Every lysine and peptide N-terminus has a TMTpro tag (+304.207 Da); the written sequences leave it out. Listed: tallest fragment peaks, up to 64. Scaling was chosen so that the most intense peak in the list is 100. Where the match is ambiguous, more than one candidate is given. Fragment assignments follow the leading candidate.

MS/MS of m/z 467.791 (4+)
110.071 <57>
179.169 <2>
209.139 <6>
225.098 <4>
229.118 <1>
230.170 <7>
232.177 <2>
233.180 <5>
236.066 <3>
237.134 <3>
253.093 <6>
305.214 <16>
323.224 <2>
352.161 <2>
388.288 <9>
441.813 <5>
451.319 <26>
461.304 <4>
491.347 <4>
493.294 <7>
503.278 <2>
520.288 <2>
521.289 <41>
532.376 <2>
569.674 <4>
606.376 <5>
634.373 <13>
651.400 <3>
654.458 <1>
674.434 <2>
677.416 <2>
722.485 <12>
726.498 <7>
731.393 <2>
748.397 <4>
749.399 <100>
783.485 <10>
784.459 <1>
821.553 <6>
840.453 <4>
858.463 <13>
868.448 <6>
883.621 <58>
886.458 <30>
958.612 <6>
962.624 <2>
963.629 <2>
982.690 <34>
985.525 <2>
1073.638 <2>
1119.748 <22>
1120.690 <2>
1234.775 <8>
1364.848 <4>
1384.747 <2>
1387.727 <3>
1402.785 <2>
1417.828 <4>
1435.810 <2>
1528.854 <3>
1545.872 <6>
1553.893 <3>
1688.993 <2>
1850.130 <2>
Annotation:
mz,ion
749.399,b4
883.621,y2
110.071,imm H
521.289,b2
982.690,y3
886.458,b5
451.319,y1
1119.748,y4
305.214,intact tag
858.463,a5
634.373,b3
1234.775,y5
493.294,a2
209.139,HV-28 internal
868.448,b5-18
253.093,DH internal
606.376,a3
1417.828,b7
225.098,DH-28 internal
237.134,HV internal
532.376,VK internal
503.278,b2-18
352.161,DHV internal
674.434,y6^2
985.525,b6
731.393,b4-18
229.118,ID internal
784.459,DHVK internal
Top candidate: SEIDHVKK
Match probability: 0.99
Modifications: only the fixed ones
Explained intensity: 77%
Neutral mass: 1867.135 Da
Order not fixed by the main ion series: S1-E2

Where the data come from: The sample was taken from Mus musculus. Proteomic atlas of aging across eight mouse tissues (aorta, brain, heart, kidney, liver, lung, gastrocnemius muscle, abdominal skin) from male mice aged 6, 15, 24 and 30 months, with 4 biological replicates per age. Whole-tissue lysates and, for five tissues, a low-soluble protein-enriched fraction were analysed with TMT16plex labelling, so each multiplexed run combines all ages. The proteins had been digested by trypsin. MS instrument: Orbitrap Fusion Lumos.